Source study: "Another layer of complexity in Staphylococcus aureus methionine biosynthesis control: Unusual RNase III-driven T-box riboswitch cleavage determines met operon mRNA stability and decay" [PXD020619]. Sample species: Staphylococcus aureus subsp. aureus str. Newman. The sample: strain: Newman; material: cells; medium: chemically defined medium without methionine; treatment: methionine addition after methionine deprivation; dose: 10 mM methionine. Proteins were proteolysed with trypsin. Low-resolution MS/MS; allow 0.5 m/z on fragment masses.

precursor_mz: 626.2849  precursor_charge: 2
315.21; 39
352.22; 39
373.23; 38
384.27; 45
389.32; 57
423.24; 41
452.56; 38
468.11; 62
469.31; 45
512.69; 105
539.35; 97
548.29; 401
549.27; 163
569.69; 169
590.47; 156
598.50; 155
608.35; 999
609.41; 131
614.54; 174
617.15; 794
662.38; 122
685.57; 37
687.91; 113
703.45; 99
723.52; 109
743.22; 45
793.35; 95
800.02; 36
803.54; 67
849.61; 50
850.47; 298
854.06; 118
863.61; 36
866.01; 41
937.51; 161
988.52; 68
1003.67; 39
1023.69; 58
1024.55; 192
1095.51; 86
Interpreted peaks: y3 (389.32) | y4 (549.27) | y5 (662.38) | y6 (793.35) | y7 (850.47) | y8 (937.51) | y9 (1024.55) | y9(2+) (512.69) | y10 (1095.51) | y10(2+) (548.29) | b4 (315.21) | b7 (590.47) | b8 (703.45) | b9 (863.61) | y10-H2O(2+) (539.35) | b5-H2O (384.27) | b8-H2O (685.57) | prec-H2O(2+) (617.15)
Proposed peptides:
1. GVASSGMIC(+57.02)SM(+15.99)K(+8.01) (0.99)
Calculated mass: 1250.5549 Da; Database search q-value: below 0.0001; From protein: Uncharacterized protein (NWMN_1635, A0A0H3KDC8); Location: 159-170; Organism: Staphylococcus aureus